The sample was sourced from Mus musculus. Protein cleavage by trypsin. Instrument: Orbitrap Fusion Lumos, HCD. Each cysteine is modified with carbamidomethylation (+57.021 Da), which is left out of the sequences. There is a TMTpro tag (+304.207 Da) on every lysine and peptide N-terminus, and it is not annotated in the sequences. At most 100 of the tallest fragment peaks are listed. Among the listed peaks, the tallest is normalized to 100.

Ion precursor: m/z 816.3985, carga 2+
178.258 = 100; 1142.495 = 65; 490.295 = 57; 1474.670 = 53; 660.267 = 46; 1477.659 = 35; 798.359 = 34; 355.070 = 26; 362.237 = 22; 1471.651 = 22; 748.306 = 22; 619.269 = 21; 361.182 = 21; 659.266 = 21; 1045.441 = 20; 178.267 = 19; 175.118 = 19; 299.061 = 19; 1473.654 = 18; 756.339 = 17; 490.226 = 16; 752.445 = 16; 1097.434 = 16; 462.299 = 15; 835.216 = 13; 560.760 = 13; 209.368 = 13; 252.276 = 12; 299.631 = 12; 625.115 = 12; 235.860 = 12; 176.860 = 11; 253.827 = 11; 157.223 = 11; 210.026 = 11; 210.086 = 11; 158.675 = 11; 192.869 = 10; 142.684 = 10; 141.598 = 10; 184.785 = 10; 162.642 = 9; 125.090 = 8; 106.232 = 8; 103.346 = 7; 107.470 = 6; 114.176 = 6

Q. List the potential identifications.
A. GQPPAEEEEGER
Conf.: 99%
Not ruled out: none

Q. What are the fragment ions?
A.
175.118 → y1
361.182 → y3
362.237 → b1
462.299 → a2
490.226 → y4
490.295 → b2
619.269 → y5
748.306 → y6
1045.441 → y9
1142.495 → y10

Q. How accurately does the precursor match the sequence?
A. Taking 816.3952 as the calculated m/z, the error equals +4.0 ppm.

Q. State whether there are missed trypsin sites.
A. There are none.

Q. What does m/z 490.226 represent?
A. The ion y4 gives the peak at m/z 490.226; it corresponds to the last 4 residues (EGER), charge 1+.

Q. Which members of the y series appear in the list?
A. y1, y3, y4, y5, y6, y9 and y10.